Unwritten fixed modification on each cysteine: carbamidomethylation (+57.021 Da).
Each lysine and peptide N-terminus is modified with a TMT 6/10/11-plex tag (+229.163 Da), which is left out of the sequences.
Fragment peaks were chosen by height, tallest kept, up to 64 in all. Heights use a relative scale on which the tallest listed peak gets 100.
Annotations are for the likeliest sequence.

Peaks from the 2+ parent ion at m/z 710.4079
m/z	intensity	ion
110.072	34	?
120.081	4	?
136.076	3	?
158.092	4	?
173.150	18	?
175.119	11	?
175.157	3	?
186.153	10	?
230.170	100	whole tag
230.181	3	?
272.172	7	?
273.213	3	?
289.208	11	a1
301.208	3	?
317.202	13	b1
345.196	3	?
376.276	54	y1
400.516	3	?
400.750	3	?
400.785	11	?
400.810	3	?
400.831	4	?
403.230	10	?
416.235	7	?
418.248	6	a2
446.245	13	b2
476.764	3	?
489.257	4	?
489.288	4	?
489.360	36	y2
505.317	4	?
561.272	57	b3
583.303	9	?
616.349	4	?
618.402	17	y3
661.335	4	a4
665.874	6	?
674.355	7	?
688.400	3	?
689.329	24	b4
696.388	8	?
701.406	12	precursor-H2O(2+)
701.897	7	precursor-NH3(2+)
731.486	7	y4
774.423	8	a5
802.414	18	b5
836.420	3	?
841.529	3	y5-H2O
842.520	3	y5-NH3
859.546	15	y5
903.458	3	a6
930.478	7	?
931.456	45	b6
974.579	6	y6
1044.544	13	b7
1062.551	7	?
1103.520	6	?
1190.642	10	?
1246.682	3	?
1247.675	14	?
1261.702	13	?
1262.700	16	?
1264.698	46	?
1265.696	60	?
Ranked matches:
#1 SEDQIELK (0.99)
Mods: only the fixed ones
Formula: C56[13C]8H108N12[15N]2O21
Precursor mass error: -0.7 ppm
Intensity explained: 55%
Backbone bonds with an ion: 7 of 7
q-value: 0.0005

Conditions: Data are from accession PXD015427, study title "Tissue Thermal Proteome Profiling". Organism of origin: Rattus norvegicus. The protease here was trypsin. Run on Q Exactive, fragmented with HCD.